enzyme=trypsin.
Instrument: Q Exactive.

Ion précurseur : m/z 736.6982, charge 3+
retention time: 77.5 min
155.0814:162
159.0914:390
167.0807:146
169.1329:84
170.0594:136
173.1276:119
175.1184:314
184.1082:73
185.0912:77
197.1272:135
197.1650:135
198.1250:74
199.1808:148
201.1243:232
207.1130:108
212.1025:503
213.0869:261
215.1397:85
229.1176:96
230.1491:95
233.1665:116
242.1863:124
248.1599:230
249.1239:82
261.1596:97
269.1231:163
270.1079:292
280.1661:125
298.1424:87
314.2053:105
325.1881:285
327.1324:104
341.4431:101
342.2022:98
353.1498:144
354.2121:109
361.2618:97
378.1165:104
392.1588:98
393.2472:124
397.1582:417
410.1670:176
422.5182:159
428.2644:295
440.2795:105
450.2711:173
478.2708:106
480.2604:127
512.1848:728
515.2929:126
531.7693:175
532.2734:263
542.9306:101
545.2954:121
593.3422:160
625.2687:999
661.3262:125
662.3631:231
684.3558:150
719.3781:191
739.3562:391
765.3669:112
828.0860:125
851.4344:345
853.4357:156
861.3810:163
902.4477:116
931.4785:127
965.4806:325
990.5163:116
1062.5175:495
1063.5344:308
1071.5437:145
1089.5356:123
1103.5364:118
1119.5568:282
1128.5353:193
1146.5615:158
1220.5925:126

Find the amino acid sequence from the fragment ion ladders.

In neutral form, the 3+ precursor at m/z 736.6982 has a mass of 2207.073 Da.

With water plus a proton (19.018) as the starting point, the y ladder from the C-terminus reads:
y2 248.1599: +229.1421 = maybe K + T; order not shown
y3 397.1582: +148.9983 = C(+45.99)
y4 512.1848: +115.0266 = D
y5 625.2687: +113.0839 = L/I
y7 851.4344: +226.1657 = perhaps L/I + L/I
y8 965.4806: +114.0462 = N
y9 1062.5175: +97.0369 = P
y10 1119.5568: +57.0393 = G
y11 1220.5925: +101.0357 = T
End of the y ladder to MH+: 987.49 = an unassigned stretch

b series read N-terminus first; origin at a proton (1.007):
b2 242.1863: +241.1790 = maybe K + L/I; order not shown
b3 428.2644: +186.0781 = W
b4 515.2929: +87.0285 = S
b5 662.3631: +147.0702 = F
b6 719.3781: +57.0150 = G
b(n) 1089.5356: +370.1575 = an unassigned stretch
b(n) 1146.5615: +57.0259 = G

Across the two ladders, b 719.3781 to the complement of y 1220.5925: 269.12 = an unassigned stretch

The steps fix {241.1790}WSFG{269.12}TGPN{226.1657}LDC(mmts){229.1421}, where a mass stands for residues that they leave open. Any L could be I.

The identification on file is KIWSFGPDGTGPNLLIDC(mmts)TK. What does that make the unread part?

KI accounts for the 241.1790 gap (calc. 241.179).
PDG accounts for the 269.12 gap (calc. 269.101).
LL accounts for the 226.1657 gap (calc. 226.168).
TK accounts for the 229.1421 gap (calc. 229.143).
Calculated mass 2207.075 Da; observed 2207.073 Da.

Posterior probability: 99%
Peak annotations: 155.0814 int(GP), 159.0914 imm(W), 184.1082 int(PN-CO), 185.0912 int(PD-CO), 201.1243 int(ID-CO), 212.1025 int(PN), 213.0869 int(PD), 229.1176 int(ID), 230.1491 y2-H2O, 242.1863 b2, 248.1599 y2, 269.1231 int(GPN), 270.1079 int(GPD), 325.1881 int(PNL), 327.1324 int(GPDG), 342.2022 int(LID), 378.1165 int(IDC(mmts)), 397.1582 y3, 428.2644 b3, 512.1848 y4, 515.2929 b4, 531.7693 y9++, 625.2687 y5, 662.3631 b5, 719.3781 b6, 851.4344 y7, 931.4785 b8, 965.4806 y8, 1062.5175 y9, 1089.5356 b10, 1119.5568 y10, 1128.5353 b11-H2O, 1146.5615 b11, 1220.5925 y11